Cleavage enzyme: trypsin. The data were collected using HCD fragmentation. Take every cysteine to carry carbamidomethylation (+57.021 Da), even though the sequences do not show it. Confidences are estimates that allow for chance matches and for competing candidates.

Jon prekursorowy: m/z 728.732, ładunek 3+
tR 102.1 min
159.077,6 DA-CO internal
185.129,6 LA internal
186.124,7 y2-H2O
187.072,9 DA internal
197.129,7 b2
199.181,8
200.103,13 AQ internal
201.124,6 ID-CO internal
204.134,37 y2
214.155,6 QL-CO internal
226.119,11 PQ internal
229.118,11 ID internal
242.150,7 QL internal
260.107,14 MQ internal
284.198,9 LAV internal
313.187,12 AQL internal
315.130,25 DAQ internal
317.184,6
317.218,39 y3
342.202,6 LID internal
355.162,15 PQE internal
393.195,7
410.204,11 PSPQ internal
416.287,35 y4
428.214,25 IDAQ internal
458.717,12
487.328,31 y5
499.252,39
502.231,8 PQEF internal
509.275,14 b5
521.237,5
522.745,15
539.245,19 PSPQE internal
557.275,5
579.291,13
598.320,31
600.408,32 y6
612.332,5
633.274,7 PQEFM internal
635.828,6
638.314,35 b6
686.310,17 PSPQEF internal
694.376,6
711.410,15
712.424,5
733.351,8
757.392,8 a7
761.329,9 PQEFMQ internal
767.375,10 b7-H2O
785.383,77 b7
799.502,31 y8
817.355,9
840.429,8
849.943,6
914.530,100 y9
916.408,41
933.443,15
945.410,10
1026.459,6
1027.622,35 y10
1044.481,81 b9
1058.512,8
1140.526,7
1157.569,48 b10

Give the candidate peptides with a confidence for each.
VPSPQEFMQLIDAQLAVLGK
Reliability: 0.90
Other candidates: PVSPQEFMQLIDAQLAVLGK [0.10]

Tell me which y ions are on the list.
y2, y3, y4, y5, y6, y8, y9 and y10.

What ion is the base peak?
Identity of m/z 914.530: y9 - the last 9 residues (DAQLAVLGK), charge 1+.